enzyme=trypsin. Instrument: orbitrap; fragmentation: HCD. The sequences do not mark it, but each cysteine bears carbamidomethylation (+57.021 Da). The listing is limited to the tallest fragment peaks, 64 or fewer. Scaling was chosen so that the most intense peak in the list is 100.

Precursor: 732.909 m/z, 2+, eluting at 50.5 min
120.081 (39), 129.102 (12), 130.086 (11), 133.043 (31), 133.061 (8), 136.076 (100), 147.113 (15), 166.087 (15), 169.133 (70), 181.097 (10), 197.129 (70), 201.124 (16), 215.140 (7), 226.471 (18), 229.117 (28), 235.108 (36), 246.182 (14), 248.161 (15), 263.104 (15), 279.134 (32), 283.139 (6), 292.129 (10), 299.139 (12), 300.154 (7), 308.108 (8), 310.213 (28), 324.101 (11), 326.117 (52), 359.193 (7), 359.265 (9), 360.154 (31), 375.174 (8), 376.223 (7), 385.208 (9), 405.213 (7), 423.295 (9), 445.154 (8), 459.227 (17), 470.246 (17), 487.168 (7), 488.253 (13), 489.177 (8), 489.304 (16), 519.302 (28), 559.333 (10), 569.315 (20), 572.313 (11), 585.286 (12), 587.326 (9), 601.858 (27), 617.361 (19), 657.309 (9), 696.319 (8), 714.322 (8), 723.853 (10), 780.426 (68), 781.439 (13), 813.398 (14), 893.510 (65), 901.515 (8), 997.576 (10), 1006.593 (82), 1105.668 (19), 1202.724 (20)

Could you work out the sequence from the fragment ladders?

The neutral mass calculated from the precursor m/z 732.909 and charge 2+ is 1463.803 Da.

y ions read from the C-terminal end; the starting point is water plus a proton (19.018):
y1 147.113: +128.095 = K
y2 248.161: +101.048 = T
y3 376.223: +128.062 = Q
y4 489.304: +113.081 = L/I
y5 617.361: +128.057 = Q
y6 780.426: +163.065 = Y
y7 893.510: +113.084 = L/I
y8 1006.593: +113.083 = L/I
y9 1105.668: +99.075 = V
y10 1202.724: +97.056 = P
MH+ - last y ion: 262.09 = perhaps D + F, or M + M (order unknown)

Here is the b series, read from the N-terminus and starting from a proton (1.007):
b2 263.104: +262.097 = perhaps D + F, or M + M (order unknown)
b3 360.154: +97.050 = P
b4 459.227: +99.073 = V
b5 572.313: +113.086 = L/I

Partial sequence: (262.097 Da)PVLLYQLQTK. I and L are not distinguished.

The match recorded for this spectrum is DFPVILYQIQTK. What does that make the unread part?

DF accounts for the 262.097 gap (calc. 262.095).
Peptide mass: 1463.802 Da (calculated).

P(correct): 0.99
Peak labels:
y1 +K: 147.113
y2 +T: 248.161
y3 +Q: 376.223
y4 +I: 489.304
y5 +Q: 617.361
y6 +Y: 780.426
y7 +L: 893.510
y8 +I: 1006.593
y9 +V: 1105.668
y10 +P: 1202.724
y10(2+): 601.858
b2 +DF: 263.104
b3 +P: 360.154
b4 +V: 459.227
b5 +I: 572.313
y1-18: 129.102
y1-17: 130.086
y3-17: 359.193
a2: 235.108
internal-PV-28: 169.133
internal-PV: 197.129
internal-YQ: 292.129
internal-PVI: 310.213
internal-LYQ: 405.213
internal-PVIL: 423.295
immonium F: 120.081
immonium Y: 136.076